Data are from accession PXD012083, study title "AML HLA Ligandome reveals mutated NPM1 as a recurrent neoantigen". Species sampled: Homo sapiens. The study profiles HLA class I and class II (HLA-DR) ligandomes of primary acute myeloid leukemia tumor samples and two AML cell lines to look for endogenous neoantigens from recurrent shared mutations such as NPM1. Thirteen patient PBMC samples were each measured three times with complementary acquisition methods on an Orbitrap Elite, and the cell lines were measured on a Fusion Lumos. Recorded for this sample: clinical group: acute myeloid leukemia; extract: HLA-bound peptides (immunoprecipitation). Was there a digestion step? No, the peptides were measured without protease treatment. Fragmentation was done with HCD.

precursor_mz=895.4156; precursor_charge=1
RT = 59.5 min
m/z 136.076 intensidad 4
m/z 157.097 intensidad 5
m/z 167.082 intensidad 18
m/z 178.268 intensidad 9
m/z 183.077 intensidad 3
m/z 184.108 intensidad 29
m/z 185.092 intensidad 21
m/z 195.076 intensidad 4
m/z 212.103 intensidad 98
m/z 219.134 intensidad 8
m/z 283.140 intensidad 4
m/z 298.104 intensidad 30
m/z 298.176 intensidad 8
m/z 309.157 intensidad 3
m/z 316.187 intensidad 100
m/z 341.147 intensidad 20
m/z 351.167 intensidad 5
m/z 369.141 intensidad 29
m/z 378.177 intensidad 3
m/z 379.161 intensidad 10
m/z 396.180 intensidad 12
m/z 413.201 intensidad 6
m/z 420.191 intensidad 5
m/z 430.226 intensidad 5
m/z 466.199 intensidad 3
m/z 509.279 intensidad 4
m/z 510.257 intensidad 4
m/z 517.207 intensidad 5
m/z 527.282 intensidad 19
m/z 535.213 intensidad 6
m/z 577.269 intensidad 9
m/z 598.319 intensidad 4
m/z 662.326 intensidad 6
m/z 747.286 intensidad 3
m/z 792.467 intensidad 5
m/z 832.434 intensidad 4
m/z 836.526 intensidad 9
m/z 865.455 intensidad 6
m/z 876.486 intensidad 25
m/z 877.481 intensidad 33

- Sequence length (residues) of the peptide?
  9 residues.

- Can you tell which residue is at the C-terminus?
  Leucine or isoleucine [L/I].

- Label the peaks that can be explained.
  y2 at 219.134, y3 at 316.187, y4 at 430.226, y5 at 527.282, y6 at 598.319, b2 at 183.077, b3 at 298.104, b4 at 369.141, y3-H2O at 298.176, y4-NH3 at 413.201, y5-NH3 at 510.257, a4 at 341.147, int(APN) at 283.140, int(PNP) at 309.157

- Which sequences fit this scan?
  [Gln->pyro-Glu]-QADAPNPSL
Certainty: confident

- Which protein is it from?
  Histone chaperone ASF1B (ASF1B, Q9NVP2), residues 75 to 83.

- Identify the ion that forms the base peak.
  That peak, m/z 316.187, is y3: the last 3 residues (PSL), charge 1+.

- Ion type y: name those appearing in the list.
  y2, y3, y4, y5 and y6.

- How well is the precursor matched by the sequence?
  A theoretical m/z of 895.4156 puts the error at 0.0 ppm.